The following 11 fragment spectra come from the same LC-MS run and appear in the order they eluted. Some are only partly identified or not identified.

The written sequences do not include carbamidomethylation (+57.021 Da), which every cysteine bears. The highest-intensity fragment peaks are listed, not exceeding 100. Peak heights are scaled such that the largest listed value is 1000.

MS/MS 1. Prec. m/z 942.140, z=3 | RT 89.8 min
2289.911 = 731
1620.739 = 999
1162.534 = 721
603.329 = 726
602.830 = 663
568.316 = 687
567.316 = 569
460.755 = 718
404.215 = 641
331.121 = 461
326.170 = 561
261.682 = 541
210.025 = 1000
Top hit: RTAANHVGLVNAPDVFTDEADRPETK isolated at M+1
ID confidence: 60%
Competing matches: something unlisted 40%
Marked peaks: 326.17 [b6(2+)], 404.22 [b8(2+)], 460.76 [b9(2+)], 567.32 [b11(2+)], 602.83 [b12(2+)], 603.33 [b12(2+)+i]

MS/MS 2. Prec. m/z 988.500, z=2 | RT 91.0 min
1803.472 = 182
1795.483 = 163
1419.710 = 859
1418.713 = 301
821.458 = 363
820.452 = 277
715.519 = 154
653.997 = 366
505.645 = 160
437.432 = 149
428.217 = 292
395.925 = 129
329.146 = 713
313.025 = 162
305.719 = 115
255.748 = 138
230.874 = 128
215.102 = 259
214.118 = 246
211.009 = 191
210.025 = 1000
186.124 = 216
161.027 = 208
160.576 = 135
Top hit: DVNVQPEGDSLPGKDLYK isolated at M+2
ID confidence: 90%
Competing matches: n/a
Calculated monoisotopic mass: 1972.9742 Da | Bond coverage: 5 of 17 | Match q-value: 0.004
Marked peaks: 215.10 [b2], 329.15 [b3], 428.22 [b4], 820.45 [y7], 821.46 [y7+i], 1418.71 [y13], 1419.71 [y13+i]

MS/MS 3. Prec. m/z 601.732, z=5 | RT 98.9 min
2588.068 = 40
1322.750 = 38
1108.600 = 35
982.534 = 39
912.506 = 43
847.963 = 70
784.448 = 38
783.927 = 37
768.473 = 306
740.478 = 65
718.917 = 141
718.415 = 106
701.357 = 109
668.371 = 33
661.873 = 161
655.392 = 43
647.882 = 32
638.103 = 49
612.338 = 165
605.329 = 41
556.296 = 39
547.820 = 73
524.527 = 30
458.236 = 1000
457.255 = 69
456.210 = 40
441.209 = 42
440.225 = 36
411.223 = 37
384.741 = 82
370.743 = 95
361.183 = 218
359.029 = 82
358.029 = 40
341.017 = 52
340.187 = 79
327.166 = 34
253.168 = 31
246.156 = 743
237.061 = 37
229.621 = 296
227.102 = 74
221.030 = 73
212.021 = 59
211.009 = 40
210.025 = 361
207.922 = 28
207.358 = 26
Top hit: IRDKAAIPTQEVLMQKPELAAGSVPN(+0.98)AR
ID confidence: 90%
Competing matches: n/a
Calculated monoisotopic mass: 3003.6175 Da | Bond coverage: 11 of 27 | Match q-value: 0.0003
Marked peaks: 227.10 [int(PE)], 229.62 [y4(2+)], 246.16 [y2], 253.17 [b2-17], 327.17 [int(PTQ)], 340.19 [int(PEL)], 361.18 [y3], 384.74 [b7(2+)], 411.22 [int(PELA)], 440.23 [y4-18], 441.21 [y4-17], 456.21 [int(PTQE)], 458.24 [y4], 547.82 [b10(2+)], 612.34 [b11(2+)], 655.39 [b6], 661.87 [b12(2+)], 701.36 [y7], 718.42 [b13(2+)], 718.92 [b13(2+)+i], 740.48 [a7], 768.47 [b7], 847.96 [b15(2+)], 1108.60 [b20-17(2+)], 1322.75 [b12]

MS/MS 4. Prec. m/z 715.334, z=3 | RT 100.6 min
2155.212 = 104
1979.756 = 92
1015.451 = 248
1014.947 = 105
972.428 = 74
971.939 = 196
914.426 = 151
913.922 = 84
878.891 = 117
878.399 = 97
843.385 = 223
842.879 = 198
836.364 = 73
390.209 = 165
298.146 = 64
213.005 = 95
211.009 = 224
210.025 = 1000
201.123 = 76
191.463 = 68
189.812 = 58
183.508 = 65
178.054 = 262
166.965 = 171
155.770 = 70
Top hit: LSDAAMEFTRVDSVDDTGGR isolated at M+2
ID confidence: 90%
Competing matches: n/a
Calculated monoisotopic mass: 2140.9695 Da | Bond coverage: 6 of 19 | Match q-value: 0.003
Marked peaks: 201.12 [b2], 390.21 [y4], 842.88 [y15(2+)], 843.39 [y15(2+)+i], 878.40 [y16(2+)], 913.92 [y17(2+)], 914.43 [y17(2+)+i], 1014.95 [y19(2+)], 1015.45 [y19(2+)+i]

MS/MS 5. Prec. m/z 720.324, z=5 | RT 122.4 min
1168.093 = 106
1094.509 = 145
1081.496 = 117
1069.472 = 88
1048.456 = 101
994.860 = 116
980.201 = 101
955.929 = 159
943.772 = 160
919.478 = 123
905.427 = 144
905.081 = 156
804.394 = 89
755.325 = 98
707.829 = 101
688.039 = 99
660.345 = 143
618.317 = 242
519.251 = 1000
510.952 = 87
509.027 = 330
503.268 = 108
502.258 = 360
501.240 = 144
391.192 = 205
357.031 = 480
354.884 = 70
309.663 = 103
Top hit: AYQENYDPTTYSTKHTMEHFAYNWVQTDR isolated at M+1
ID confidence: 60%
Competing matches: something unlisted 40%
Marked peaks: 309.66 [y5(2+)], 391.19 [y3], 501.24 [y4-18], 519.25 [y4], 618.32 [y5], 804.39 [y6], 905.08 [y22(3+)], 1069.47 [b26(3+)], 1081.50 [y8]

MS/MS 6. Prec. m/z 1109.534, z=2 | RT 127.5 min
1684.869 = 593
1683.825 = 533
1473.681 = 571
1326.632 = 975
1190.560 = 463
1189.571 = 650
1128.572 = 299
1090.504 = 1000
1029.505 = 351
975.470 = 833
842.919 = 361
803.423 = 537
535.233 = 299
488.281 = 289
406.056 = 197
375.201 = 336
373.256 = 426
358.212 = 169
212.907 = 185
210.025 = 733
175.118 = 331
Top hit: VFQCPIFHVN(+0.98)GDSVEDVVR
ID confidence: 99%
Competing matches: n/a
Calculated monoisotopic mass: 2217.0525 Da | Bond coverage: 11 of 18 | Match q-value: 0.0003
Marked peaks: 175.12 [y1], 358.21 [int(PIF)], 373.26 [y3], 375.20 [b3], 488.28 [y4], 535.23 [b4], 803.42 [y7], 975.47 [y9], 1029.51 [b8], 1090.50 [y10], 1128.57 [b9], 1189.57 [y11], 1326.63 [y12], 1473.68 [y13], 1683.83 [y15]

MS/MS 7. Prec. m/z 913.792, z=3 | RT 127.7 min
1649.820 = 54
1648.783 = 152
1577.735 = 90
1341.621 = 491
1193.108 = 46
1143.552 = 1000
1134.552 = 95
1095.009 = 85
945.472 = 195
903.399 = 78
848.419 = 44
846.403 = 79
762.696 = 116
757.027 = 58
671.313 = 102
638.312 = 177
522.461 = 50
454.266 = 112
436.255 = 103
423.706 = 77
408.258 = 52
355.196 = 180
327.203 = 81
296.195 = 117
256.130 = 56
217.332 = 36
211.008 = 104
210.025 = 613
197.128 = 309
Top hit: GTPVVPPLQSN(+0.98)AHVPQNVSFYEMAR
ID confidence: 80%
Competing matches: GTPVVPPLQ(+0.98)SNAHVPQNVSFYEMAR 10%
Same sequence; the site is what is uncertain.
Marked peaks (top candidate): 197.13 [int(PV)], 256.13 [b3], 296.20 [int(PVV)], 327.20 [a4], 355.20 [b4], 436.26 [b5-18], 454.27 [b5], 638.31 [int(PPLQSN(+0.98))], 671.31 [y11(2+)], 903.40 [y7], 1095.01 [y19(2+)], 1134.55 [y20-18(2+)], 1143.55 [y20(2+)], 1341.62 [y11], 1577.74 [y13], 1648.78 [y14]

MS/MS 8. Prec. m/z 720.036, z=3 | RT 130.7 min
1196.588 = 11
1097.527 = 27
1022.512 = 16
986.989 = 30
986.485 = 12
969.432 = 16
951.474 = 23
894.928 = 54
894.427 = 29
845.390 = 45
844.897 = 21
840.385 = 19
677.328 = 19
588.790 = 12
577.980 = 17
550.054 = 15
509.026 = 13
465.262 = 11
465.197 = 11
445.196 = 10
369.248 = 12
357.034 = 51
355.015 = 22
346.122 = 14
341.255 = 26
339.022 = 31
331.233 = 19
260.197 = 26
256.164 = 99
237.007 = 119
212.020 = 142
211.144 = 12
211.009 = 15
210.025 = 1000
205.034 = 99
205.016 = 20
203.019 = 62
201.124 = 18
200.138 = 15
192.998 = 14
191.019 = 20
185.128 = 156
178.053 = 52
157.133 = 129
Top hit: LAAIVTEDFVKEYGCEAKL isolated at M+2
ID confidence: 99%
Competing matches: n/a
Calculated monoisotopic mass: 2155.0871 Da | Bond coverage: 11 of 18 | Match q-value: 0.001
Marked peaks: 157.13 [a2], 185.13 [b2], 256.16 [b3], 260.20 [y2], 331.23 [y3], 341.26 [a4], 346.12 [int(TED)], 369.25 [b4], 677.33 [y6], 840.39 [y7], 844.90 [y14(2+)], 894.43 [y15(2+)], 894.93 [y15(2+)+i], 969.43 [y8], 986.49 [y17(2+)], 986.99 [y17(2+)+i], 1097.53 [y9], 1196.59 [y10]

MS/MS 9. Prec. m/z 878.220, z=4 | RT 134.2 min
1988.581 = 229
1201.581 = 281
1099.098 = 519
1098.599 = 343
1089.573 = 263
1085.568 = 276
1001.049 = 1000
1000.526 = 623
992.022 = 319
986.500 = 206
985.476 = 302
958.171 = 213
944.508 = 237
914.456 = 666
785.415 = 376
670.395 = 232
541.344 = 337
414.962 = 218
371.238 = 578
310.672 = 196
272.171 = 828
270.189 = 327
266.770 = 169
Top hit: LRPPNVSSLAEMAKGTSFLPVIDTAEN(+0.98)EAVVPR
ID confidence: 90%
Competing matches: n/a
Calculated monoisotopic mass: 3508.8236 Da | Bond coverage: 11 of 32
Marked peaks: 270.19 [b2], 272.17 [y2], 371.24 [y3], 541.34 [y5], 670.40 [y6], 785.42 [y7], 914.46 [y8], 985.48 [y9], 992.02 [b19-17(2+)], 1000.53 [b19(2+)], 1089.57 [b21-18(2+)], 1098.60 [b21(2+)], 1099.10 [y21-18(2+)], 1201.58 [y11]

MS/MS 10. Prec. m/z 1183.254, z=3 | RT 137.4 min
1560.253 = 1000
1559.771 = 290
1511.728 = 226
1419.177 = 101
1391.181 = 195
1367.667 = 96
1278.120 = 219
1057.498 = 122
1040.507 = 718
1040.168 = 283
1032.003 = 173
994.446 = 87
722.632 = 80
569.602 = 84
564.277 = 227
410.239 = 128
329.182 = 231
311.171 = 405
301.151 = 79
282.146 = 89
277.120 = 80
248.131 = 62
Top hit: LQSVPPSGPQ(+0.98)PPPSDYMPFRPFYGWFAPAGVR isolated at M+1
ID confidence: 35%
Competing matches: LQSVPPSGPQPPPSDYMPFRPFYGWFAPAGVR isolated at M+2 25%; something unlisted 40%
The 1 Da shift has two readings: isotope or deamidation.
Marked peaks (top candidate): 282.15 [int(PPS)], 311.17 [b3-18], 329.18 [b3], 410.24 [b4-18], 1278.12 [y22(2+)], 1367.67 [y12], 1391.18 [y24(2+)], 1511.73 [y27(2+)], 1560.25 [y28(2+)]

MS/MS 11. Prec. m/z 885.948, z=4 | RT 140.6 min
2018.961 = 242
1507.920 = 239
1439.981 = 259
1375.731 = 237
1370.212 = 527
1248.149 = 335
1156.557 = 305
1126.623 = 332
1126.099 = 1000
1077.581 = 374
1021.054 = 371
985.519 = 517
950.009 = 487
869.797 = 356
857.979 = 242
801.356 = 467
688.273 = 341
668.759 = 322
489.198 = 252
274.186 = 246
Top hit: ACGGAEAAIPFDEPLAANAAILEQLGVMDLAERR isolated at M+1
ID confidence: 30%
Competing matches: ACGGAEAAIPFDEPLAANAALLEQLGVMDLAERR isolated at M+1 30%; something unlisted 40%
The sequence fits with Ile and with Leu.
Marked peaks (top candidate): 489.20 [int(PFDE)], 688.27 [b8], 801.36 [b9], 950.01 [y17(2+)], 985.52 [y18(2+)], 1021.05 [y19(2+)], 1077.58 [y20(2+)], 1126.10 [y21(2+)], 1248.15 [y23(2+)], 1370.21 [y25(2+)]

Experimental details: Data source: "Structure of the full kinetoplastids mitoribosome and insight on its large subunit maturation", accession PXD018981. The study covers Leishmania tarentolae and Trypanosoma cruzi cruzi. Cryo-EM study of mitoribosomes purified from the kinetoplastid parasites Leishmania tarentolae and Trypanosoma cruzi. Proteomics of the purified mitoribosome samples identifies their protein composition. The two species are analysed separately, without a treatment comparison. Proteins were cut into peptides with trypsin. Instrument for these spectra: Q Exactive.